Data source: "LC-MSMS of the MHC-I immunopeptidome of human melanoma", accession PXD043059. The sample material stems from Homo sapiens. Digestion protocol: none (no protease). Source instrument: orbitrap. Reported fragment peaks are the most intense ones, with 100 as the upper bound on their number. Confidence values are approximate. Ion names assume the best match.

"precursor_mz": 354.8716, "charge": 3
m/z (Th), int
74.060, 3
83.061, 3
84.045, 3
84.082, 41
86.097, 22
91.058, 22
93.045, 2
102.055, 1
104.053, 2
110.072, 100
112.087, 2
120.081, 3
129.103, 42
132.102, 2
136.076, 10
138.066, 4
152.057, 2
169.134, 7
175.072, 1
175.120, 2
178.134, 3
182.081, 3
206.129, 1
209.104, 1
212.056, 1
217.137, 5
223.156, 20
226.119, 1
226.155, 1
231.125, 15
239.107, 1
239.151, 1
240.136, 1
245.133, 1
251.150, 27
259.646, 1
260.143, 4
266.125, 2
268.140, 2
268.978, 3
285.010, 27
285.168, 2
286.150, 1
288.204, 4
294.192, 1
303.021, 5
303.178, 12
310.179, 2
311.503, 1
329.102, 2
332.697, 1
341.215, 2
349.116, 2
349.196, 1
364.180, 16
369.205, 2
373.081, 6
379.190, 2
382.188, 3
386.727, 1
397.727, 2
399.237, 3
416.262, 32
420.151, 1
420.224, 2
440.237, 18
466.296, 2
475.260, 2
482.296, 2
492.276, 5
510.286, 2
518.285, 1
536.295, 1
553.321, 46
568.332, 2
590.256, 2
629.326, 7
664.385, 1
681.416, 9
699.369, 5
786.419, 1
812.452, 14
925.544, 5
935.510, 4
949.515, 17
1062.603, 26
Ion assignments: [(132.102, "y1"), (288.204, "y2"), (416.262, "y3"), (553.321, "y4"), (681.416, "y5"), (341.215, "y5(2+)"), (812.452, "y6"), (925.544, "y7"), (251.150, "b2"), (382.188, "b3"), (510.286, "b4"), (399.237, "y3-NH3"), (536.295, "y4-NH3"), (664.385, "y5-NH3"), (332.697, "y5-NH3(2+)"), (364.180, "b3-H2O"), (492.276, "b4-H2O"), (629.326, "b5-H2O"), (223.156, "a2"), (349.196, "precursor-NH3(3+)"), (1062.603, "precursor"), (217.137, "internal LM-CO"), (245.133, "internal LM"), (260.143, "internal MK"), (266.125, "internal HQ"), (285.168, "internal QR"), (84.045, "immonium Q-NH3"), (84.082, "immonium K-NH3"), (86.097, "immonium L/I"), (104.053, "immonium M"), (110.072, "immonium H"), (112.087, "immonium R-NH3")]
Plausible peptides:
1. HLMKHQRI: 0.99
Mods: none
Calculated monoisotopic mass: 1061.5917 Da
Error: +1.2 ppm
Bond coverage: 7 of 7
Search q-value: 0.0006
Source protein: Zinc finger protein 398 (ZNF398, Q8TD17)
Residues: 553-560
Taxon: Homo sapiens
Residues the ladder does not order: none